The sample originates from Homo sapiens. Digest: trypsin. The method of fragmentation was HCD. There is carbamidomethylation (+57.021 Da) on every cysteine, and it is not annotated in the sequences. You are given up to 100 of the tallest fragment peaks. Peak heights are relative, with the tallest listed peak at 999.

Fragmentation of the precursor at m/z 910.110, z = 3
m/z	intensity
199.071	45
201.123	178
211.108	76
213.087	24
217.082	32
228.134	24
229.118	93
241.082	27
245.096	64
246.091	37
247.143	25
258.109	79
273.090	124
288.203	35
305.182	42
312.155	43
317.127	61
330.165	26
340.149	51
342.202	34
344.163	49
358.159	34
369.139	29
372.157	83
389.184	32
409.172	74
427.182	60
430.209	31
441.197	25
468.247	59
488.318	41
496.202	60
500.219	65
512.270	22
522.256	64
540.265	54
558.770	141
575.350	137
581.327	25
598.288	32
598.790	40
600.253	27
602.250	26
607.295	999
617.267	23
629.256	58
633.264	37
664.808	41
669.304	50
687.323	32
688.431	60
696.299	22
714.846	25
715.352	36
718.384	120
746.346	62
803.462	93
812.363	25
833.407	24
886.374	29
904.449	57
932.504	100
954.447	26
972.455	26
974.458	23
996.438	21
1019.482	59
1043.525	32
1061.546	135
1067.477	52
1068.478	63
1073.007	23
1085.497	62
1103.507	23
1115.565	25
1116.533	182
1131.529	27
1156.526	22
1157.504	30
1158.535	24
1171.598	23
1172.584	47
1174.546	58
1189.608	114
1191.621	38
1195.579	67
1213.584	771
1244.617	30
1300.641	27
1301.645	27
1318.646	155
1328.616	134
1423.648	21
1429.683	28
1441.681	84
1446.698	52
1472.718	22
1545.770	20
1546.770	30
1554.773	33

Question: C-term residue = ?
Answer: The residue is lysine (K).

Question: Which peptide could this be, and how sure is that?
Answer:
1) EVESLEK[Carbamyl]NMAILDPPDADHLYSAK [99%]

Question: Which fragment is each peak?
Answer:
* 199.071 = internal ES-H2O
* 201.123 = a_2
* 211.108 = b_2-H2O
* 213.087 = internal DP
* 217.082 = internal ES
* 229.118 = b_2
* 246.091 = internal NM
* 305.182 = y_3
* 317.127 = internal NMA
* 330.165 = a_3
* 340.149 = b_3-H2O
* 342.202 = internal ILD
* 358.159 = b_3
* 427.182 = b_4-H2O
* 430.209 = internal NMAI
* 468.247 = y_4
* 496.202 = internal PPDAD
* 540.265 = b_5-H2O
* 558.770 = y_10²⁺
* 581.327 = y_5
* 598.288 = y_11-H2O²⁺
* 598.790 = y_11-NH3²⁺
* 607.295 = y_11²⁺
* 633.264 = internal PPDADH
* 664.808 = y_12²⁺
* 669.304 = b_6-H2O
* 687.323 = b_6
* 718.384 = y_6
* 833.407 = y_7
* 904.449 = y_8
* 954.447 = b_8-H2O
* 972.455 = b_8
* 1019.482 = y_9
* 1085.497 = b_9-H2O
* 1103.507 = b_9
* 1116.533 = y_10
* 1156.526 = b_10-H2O
* 1157.504 = b_10-NH3
* 1174.546 = b_10
* 1195.579 = y_11-H2O
* 1213.584 = y_11
* 1328.616 = y_12
* 1441.681 = y_13
* 1554.773 = y_14

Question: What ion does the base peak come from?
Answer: The m/z 607.295 peak is y_11²⁺, meaning the last 11 residues (PPDADHLYSAK), charge 2+.

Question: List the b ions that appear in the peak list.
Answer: b2, b3, b6, b8, b9 and b10.

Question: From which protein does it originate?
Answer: Cell division cycle and apoptosis regulator protein 1 (CCAR1, Q8IX12), residues 425 to 448.

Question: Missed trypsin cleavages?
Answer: None present.